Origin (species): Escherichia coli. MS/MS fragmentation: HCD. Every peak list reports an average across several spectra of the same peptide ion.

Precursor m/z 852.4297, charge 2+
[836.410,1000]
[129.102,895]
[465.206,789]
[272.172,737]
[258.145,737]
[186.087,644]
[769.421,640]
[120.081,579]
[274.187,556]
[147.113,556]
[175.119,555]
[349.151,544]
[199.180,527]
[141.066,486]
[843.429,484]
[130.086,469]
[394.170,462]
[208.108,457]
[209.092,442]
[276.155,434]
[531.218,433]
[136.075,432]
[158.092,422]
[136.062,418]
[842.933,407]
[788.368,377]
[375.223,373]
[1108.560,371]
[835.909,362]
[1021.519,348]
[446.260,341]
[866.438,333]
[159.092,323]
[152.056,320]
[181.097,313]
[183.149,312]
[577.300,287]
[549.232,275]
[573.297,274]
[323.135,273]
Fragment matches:
m/z 147.113: y1
m/z 276.155: y2
m/z 375.223: y3
m/z 446.260: y4
m/z 577.300: y5
m/z 1021.519: y9
m/z 129.102: y1-H2O
m/z 130.086: y1-NH3
m/z 258.145: y2-H2O
m/z 208.108: b2-H2O
m/z 209.092: b2-NH3
m/z 394.170: b4-H2O
m/z 465.206: b5-H2O
m/z 843.429: p-H2O++
Proposed peptides:
  QPAN[Deamidated]ATVTTIEMAVEK [fairly confident, 90%]
Modifications: deamidation on N4 | Monoisotopic mass: 1702.8448 Da